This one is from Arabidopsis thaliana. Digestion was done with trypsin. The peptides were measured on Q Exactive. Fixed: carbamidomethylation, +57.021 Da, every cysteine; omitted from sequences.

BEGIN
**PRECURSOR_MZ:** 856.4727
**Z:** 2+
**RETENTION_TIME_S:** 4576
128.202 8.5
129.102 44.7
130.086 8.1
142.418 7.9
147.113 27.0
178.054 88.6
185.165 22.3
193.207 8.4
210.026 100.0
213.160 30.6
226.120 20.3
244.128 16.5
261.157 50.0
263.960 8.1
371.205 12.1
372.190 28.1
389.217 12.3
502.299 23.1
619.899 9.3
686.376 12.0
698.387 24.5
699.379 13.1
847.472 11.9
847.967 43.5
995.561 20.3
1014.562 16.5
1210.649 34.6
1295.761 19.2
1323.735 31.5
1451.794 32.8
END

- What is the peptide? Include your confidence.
  VLEAERPSISQLQNK, near certain

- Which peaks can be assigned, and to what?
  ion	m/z
y1-18	129.102
y1-17	130.086
y1	147.113
a2	185.165
b2	213.160
y2-17	244.128
y2	261.157
y3-18	371.205
y3-17	372.190
y3	389.217
y4	502.299
b6	698.387
y6-18	699.379
precursor-18(2+)	847.472
precursor-17(2+)	847.967
b9	995.561
y9	1014.562
b11	1210.649
b12	1323.735
b13	1451.794

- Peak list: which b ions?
  b2, b6, b9, b11, b12 and b13.

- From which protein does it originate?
  N-terminal acetyltransferase A complex auxiliary subunit NAA15 (NAA15, Q8VZM1), residues 732 to 746 (other genes whose proteins hold it: 2).

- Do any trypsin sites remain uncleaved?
  Missed cleavages: none.

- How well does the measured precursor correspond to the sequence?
  A theoretical m/z of 856.4705 puts the error at +2.6 ppm.